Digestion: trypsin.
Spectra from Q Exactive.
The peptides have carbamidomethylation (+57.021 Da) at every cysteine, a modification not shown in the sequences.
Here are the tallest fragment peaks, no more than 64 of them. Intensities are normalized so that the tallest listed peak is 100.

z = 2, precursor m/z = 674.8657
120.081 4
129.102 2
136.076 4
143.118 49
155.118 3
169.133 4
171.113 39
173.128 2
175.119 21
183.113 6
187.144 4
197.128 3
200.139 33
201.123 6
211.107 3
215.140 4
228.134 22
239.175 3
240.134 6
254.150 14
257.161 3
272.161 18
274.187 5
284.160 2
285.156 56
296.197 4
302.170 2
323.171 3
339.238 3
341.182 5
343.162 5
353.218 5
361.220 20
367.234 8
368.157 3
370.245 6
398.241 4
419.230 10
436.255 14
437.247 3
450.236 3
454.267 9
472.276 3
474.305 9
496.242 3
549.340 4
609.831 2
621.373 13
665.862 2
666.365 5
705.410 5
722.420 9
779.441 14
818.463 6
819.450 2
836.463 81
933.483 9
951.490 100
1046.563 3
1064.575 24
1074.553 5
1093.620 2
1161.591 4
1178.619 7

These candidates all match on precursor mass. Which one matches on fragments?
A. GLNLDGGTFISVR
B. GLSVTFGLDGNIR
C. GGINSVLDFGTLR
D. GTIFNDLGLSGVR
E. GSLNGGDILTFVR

Choice A (GLNLDGGTFISVR). Matched b and y ions per candidate: 14 for A, 3 for B, 2 for C, 4 for D and 2 for E.

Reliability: near certain
Fragment annotation:
y1 175.119
y2 274.187
y3 361.220
y4 474.305
y5 621.373
y6 722.420
y7 779.441
y8 836.463
y9 951.490
y10 1064.575
y11 1178.619
b2 171.113
b3 285.156
b4 398.241
y9-H2O 933.483
y10-H2O 1046.563
y11-NH3 1161.591
b5-NH3 496.242
a2 143.118
a3 257.161
a4 370.245
precursor-H2O++ 665.862
internal-IS-CO 173.128
internal-IS-H2O 183.113
internal-LN-CO 200.139
internal-IS 201.123
internal-LN 228.134
internal-NLD 343.162
internal-GTFI 419.230
F immonium 120.081